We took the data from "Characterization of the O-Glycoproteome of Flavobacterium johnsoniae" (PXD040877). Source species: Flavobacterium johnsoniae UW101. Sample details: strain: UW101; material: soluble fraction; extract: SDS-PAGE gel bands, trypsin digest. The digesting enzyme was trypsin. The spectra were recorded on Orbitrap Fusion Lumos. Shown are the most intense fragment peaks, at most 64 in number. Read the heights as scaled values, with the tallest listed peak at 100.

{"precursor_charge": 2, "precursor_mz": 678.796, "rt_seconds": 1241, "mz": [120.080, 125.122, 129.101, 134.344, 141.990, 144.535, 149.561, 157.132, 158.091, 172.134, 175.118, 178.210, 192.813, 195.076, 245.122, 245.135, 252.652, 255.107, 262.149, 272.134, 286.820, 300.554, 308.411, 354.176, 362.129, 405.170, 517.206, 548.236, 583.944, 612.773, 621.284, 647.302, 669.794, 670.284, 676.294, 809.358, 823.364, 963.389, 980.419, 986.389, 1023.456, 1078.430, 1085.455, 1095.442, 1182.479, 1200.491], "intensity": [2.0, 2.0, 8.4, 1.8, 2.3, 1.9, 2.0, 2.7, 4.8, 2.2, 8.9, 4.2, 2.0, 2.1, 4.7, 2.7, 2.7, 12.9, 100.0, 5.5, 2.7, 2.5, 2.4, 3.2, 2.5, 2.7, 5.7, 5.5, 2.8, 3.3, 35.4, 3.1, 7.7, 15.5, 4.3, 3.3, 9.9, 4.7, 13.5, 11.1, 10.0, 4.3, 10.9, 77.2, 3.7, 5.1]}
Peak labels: 175.118 is y1 +R; 262.149 is y2 +S; 548.236 is y5 +GND; 676.294 is y6 +Q; 823.364 is y7 +F; 986.389 is y8 +M[+31.9898]; 1085.455 is y9 +V; 621.284 is y10 2+ +R; 272.134 is b2 +DR; 809.358 is b6; 980.419 is b8 +GN; 1095.442 is b9 +D; 1182.479 is b10 +S; 158.091 is y1-NH3; 245.122 is y2-NH3; 612.773 is y10-NH3 2+; 255.107 is b2-NH3; 354.176 is b3-NH3; 517.206 is b4-NH3; 963.389 is b8-NH3; 1078.430 is b9-NH3; 669.794 is precursor-H2O 2+; 670.284 is precursor-NH3 2+; 120.080 is imm(F)
Proposed sequence: DRVM[+31.9898]FQGNDSR (probable)
Modifications: dioxidation on M4 | Calculated monoisotopic mass: 1355.5888 Da | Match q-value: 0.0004 | Organism: Flavobacterium johnsoniae | Neutral mass: 1355.577 Da | Residues the ladder does not order: G7-N8